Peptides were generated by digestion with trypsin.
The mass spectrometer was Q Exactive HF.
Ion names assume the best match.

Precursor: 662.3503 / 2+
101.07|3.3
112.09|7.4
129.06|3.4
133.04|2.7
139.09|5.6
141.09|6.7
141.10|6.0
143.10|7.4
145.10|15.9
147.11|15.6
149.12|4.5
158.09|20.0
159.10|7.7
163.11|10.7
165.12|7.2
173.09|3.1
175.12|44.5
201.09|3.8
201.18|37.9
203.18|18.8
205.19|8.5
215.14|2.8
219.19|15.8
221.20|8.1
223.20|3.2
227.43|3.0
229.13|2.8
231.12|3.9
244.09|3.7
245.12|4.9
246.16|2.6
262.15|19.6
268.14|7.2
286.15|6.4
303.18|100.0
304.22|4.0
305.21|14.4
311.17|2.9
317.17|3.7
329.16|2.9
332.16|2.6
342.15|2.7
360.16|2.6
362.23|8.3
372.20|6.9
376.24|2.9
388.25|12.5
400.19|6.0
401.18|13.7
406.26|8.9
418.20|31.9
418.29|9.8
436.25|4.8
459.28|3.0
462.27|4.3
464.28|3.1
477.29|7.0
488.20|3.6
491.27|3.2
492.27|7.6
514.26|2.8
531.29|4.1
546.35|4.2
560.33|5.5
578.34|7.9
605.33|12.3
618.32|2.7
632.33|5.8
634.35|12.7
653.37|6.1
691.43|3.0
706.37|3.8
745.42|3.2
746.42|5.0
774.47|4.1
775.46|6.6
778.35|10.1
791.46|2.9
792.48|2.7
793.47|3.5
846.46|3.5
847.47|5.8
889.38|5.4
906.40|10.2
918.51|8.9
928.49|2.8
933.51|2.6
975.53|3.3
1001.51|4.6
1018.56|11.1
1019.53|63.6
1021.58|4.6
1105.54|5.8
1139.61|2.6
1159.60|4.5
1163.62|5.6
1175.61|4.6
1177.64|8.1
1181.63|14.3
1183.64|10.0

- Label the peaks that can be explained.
  * 175.12 = y1+
* 262.15 = y2+
* 618.32 = y5+
* 778.35 = y6+
* 906.40 = y7+
* 418.29 = b1+
* 546.35 = b2+
* 706.37 = b3+
* 933.51 = b5+
* 158.09 = y1-NH3+
* 245.12 = y2-NH3+
* 488.20 = y4-NH3+
* 889.38 = y7-NH3+
* 101.07 = immonium Q
* 112.09 = immonium R-NH3
* 133.04 = immonium C(cam)
* 305.21 = tag ion

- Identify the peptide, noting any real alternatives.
  (itraq8)-LQC(cam)LNESR
How sure: 98%

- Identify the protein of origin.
  PITH domain-containing protein 1 (PITHD1, A0A8C2Y425), residues 40 to 47.

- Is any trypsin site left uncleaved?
  None.